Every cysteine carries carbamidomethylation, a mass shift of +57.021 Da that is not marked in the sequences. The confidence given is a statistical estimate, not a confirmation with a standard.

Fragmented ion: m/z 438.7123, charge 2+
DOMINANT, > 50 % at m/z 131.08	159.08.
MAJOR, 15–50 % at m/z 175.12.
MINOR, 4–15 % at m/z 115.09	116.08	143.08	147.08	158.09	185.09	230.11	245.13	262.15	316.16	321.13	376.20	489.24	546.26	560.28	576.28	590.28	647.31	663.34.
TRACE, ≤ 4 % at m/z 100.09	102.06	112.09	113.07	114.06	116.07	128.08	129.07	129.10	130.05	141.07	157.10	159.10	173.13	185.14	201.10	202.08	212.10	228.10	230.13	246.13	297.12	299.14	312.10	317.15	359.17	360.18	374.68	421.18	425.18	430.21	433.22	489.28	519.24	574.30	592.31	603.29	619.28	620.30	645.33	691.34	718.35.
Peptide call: TGATENQR
Conf.: highly likely
Also possible: nothing close
Modified residues: none
Elemental formula: C33H57N13O15
Calculated mass: 875.4097 Da
Error: +0.4 ppm
Bond coverage: 4 of 7
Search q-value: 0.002
Neutral mass: 875.410 Da
Order not shown by the fragments: T1-G2, E5-Q7
Ions assigned:
- a2, 131.08
- b2, 159.08
- y1, 175.12
- b3, 230.11
- y5, 647.31
- y1-17, 158.09
- y4, 546.26
- b2-18, 141.07
- int GA, 129.07
- Imm-E, 102.06
- y6, 718.35
- Imm-R-17, 112.09
- b3-18, 212.10
- precursor-17^2, 430.21

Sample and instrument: The digesting enzyme was trypsin. Instrument for these spectra: Q Exactive.